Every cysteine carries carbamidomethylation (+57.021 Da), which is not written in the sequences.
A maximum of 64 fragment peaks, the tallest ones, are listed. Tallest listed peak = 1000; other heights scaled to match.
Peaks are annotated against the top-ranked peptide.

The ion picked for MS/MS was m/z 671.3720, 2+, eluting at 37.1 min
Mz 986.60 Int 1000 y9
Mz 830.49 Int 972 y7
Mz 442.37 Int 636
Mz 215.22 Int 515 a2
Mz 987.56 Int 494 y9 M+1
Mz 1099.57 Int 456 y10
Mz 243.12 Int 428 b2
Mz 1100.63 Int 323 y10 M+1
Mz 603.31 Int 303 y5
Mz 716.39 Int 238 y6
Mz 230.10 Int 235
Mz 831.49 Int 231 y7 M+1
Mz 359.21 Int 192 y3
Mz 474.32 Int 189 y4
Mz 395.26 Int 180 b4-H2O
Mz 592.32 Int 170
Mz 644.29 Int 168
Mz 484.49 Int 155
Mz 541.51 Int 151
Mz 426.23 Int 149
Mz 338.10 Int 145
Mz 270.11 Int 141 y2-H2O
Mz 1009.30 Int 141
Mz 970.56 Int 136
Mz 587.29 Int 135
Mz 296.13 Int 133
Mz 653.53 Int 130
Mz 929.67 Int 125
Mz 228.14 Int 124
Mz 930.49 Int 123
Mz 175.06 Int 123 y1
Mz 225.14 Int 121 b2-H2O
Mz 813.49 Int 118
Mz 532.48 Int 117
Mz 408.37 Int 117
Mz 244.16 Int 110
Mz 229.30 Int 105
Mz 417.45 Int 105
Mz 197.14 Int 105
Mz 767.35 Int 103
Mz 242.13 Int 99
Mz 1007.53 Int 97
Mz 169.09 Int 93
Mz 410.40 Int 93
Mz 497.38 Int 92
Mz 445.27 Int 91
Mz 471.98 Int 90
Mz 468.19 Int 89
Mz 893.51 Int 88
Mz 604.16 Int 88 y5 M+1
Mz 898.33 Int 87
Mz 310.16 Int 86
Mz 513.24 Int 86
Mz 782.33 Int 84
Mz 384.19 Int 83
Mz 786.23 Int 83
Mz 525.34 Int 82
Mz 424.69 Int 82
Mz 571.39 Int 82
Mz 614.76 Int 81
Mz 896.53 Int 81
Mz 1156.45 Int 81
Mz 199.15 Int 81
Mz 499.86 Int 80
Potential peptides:
1. EIIGVNIEDAIR: very strong, 99%
Modified residues: none; Calculated mass: 1340.7300 Da; Mass error: -0.4 ppm; Intensity explained: 51%; Bonds covered: 8 of 11; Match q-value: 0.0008; Measured neutral mass: 1340.729 Da

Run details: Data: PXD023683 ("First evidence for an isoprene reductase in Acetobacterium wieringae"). The sample: organism: enrichment culture (Acetobacterium wieringae and Comamonas sp.); material: cells; medium: H2/bicarbonate minimal medium; treatment: isoprene; time: 10 days. For digestion, trypsin was used. The fragmentation method was HCD, and the measurements were made on Orbitrap Fusion Lumos. Low-resolution MS/MS; allow 0.5 m/z on fragment masses.